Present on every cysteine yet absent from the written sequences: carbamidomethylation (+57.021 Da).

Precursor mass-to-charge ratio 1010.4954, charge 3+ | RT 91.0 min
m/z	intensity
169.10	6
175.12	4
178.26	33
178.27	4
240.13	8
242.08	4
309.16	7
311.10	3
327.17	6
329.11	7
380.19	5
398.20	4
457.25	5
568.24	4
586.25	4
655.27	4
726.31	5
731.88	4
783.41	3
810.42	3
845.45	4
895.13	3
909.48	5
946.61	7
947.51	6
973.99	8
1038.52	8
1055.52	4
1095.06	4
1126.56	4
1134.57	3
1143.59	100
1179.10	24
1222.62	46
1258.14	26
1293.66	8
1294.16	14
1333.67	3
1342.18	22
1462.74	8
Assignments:
m/z 169.10: internal PA
m/z 175.12: y1
m/z 240.13: internal PAA
m/z 242.08: b3-H2O
m/z 309.16: internal PTQ-H2O
m/z 327.17: internal PTQ
m/z 329.11: b4-H2O
m/z 398.20: internal PAASA
m/z 457.25: y4
m/z 568.24: b7-H2O
m/z 586.25: b7
m/z 655.27: b8-H2O
m/z 726.31: b9-H2O
m/z 731.88: y16^2
m/z 783.41: y7
m/z 845.45: y18^2
m/z 909.48: y19^2
m/z 973.99: y20^2
m/z 1038.52: y21^2
m/z 1055.52: y11
m/z 1095.06: y22^2
m/z 1126.56: y12
m/z 1134.57: y23-H2O^2
m/z 1143.59: y23^2
m/z 1179.10: y24^2
m/z 1222.62: y25^2
m/z 1258.14: y26^2
m/z 1293.66: y27^2
m/z 1294.16: y27^2 13C
m/z 1333.67: y28-NH3^2
m/z 1342.18: y28^2
m/z 1462.74: y16
Proposed sequence: N(+0.98)GSSPAASAPIEEQARPPAAAGAGSPTQPGQR, 0.98
PTMs: deamidation on N1
Calculated mass: 3028.4599 Da
Precursor error: +1.5 ppm
Share of listed intensity explained: 85%
Cleavages seen: 17 of 31
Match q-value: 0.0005
Protein match: Hypothetical conserved protein (RHE_CH03022, Q2K5U7)
Organism: Rhizobium etli
Measured neutral mass: 3028.464 Da
Residues whose order the peaks leave open: N1-S4, A15-R16, P17-A20, G22-S25, P26-Q28, P29-Q31

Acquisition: Organism of origin: Rhizobium etli CFN 42. Sample conditions: strain: CFN42; material: free-living cells; setting: free-living culture; time: 6 h growth; medium: minimal medium with ammonium chloride and succinate. Protease: trypsin. These are HCD spectra acquired on LTQ.